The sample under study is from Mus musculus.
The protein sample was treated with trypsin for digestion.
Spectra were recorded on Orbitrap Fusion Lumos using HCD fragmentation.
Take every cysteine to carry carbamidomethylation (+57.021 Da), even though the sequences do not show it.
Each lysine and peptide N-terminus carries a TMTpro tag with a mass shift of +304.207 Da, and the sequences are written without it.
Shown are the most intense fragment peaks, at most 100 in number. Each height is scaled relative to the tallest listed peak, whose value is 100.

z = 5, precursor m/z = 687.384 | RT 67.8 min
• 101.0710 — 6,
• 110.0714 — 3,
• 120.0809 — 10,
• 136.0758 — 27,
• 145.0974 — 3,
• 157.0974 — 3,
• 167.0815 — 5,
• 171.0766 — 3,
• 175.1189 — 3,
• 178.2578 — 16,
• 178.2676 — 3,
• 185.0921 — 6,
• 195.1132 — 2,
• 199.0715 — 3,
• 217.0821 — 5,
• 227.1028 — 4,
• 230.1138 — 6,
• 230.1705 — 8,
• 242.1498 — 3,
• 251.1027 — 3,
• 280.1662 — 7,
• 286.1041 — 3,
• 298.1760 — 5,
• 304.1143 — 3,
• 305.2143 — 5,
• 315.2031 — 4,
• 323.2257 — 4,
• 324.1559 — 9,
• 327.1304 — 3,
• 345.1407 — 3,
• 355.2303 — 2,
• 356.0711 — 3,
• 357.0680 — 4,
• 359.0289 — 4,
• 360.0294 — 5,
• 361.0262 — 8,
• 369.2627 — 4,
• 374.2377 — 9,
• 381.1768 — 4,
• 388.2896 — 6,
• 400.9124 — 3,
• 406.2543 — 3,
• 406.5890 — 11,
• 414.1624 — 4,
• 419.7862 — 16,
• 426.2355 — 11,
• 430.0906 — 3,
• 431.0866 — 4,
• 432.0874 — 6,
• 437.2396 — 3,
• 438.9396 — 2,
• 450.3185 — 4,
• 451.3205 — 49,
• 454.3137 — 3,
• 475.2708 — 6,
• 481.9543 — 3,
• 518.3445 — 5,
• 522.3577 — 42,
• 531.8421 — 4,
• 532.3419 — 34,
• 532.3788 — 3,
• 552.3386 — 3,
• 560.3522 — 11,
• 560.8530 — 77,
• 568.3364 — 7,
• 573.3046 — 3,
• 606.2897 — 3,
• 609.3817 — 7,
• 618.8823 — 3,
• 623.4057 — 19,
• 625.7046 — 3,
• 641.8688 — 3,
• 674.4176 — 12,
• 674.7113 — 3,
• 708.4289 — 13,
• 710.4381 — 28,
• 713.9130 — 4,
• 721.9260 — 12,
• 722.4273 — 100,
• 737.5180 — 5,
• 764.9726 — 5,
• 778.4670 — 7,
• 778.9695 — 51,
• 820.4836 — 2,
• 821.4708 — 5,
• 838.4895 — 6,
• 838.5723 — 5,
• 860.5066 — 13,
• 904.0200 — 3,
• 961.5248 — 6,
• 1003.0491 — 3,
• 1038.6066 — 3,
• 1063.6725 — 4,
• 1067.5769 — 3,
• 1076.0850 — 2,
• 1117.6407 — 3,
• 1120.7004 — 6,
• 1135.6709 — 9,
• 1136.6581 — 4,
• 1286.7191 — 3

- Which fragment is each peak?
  {"451.3205": "y1 +K", "522.3577": "y2 +A", "623.4057": "y3 +T", "710.4381": "y4 +S", "838.4895": "y5 +Q", "1038.6066": "y7 +SL", "1135.6709": "y8 +P", "568.3364": "y8^2", "641.8688": "y9^2 +F", "737.5180": "b1 +K", "369.2627": "b1^2", "838.5723": "b2 +T", "419.7862": "b2^2", "1063.6725": "b4 +PQ", "532.3419": "b4^2", "1120.7004": "b5 +G", "560.8530": "b5^2", "609.3817": "b6^2 +P", "722.4273": "b8^2 +PE", "778.9695": "b9^2 +I", "860.5066": "b10^2 +Y", "904.0200": "b11^2 +S", "961.5248": "b12^2 +D", "1076.0850": "b14^2 +TQ", "820.4836": "y5-H2O", "821.4708": "y5-NH3", "552.3386": "b5-NH3^2", "713.9130": "b8-NH3^2", "1003.0491": "b13-H2O^2", "1067.5769": "b14-NH3^2", "157.0974": "internal-PS-CO", "167.0815": "internal-PS-H2O", "185.0921": "internal-PS", "195.1132": "internal-PP", "199.0715": "internal-DT-H2O", "217.0821": "internal-DT", "227.1028": "internal-PE", "230.1138": "internal-TQ", "242.1498": "internal-LQ", "251.1027": "internal-YS", "280.1662": "internal-PSL-H2O", "286.1041": "internal-SDT-H2O", "298.1760": "internal-PSL", "304.1143": "internal-SDT", "324.1559": "internal-PPE", "327.1304": "internal-DTQ-H2O", "345.1407": "internal-DTQ", "381.1768": "internal-GPPE", "426.2355": "internal-PSLQ", "437.2396": "internal-PPEI", "606.2897": "internal-PQGPPE", "101.0710": "Q immonium", "120.0809": "F immonium", "136.0758": "Y immonium", "305.2143": "tag ion"}

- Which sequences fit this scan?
  KTPQGPPEIYSDTQFPSLQSTAK [0.99]

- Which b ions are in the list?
  b1, b2, b4, b5, b6, b8, b9, b10, b11, b12 and b14.